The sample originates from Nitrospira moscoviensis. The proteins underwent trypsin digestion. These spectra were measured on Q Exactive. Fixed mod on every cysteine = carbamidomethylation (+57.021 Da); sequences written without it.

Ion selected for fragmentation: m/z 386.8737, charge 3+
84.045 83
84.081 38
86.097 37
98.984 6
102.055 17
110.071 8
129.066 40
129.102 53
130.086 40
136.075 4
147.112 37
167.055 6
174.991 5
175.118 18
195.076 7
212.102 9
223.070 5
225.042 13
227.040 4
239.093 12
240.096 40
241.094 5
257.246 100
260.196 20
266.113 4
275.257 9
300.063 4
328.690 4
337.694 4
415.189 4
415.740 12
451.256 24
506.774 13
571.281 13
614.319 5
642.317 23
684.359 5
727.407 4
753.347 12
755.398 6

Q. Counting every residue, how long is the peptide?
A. Length: 10 residues.

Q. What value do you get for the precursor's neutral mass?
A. Result 1157.599 Da; calc: (m/z − 1.00728) × 3.

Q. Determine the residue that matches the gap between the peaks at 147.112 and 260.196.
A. The gap is 113.084, which matches leucine or isoleucine (L/I), residue mass 113.084.

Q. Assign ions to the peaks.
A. 84.045 [immonium E-H2O] | 84.081 [immonium K-NH3] | 86.097 [immonium L/I] | 102.055 [a1] | 129.102 [y1-H2O] | 130.086 [y1-NH3] | 147.112 [y1] | 240.096 [b2-H2O] | 260.196 [y2] | 328.690 [y5-H2O++] | 337.694 [y5++] | 415.189 [int. REE] | 415.740 [y7++] | 451.256 [y8++] | 506.774 [y9-NH3++] | 753.347 [b7-NH3]

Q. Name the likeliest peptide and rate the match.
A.
  EQAGVREEIK (prob. 0.99)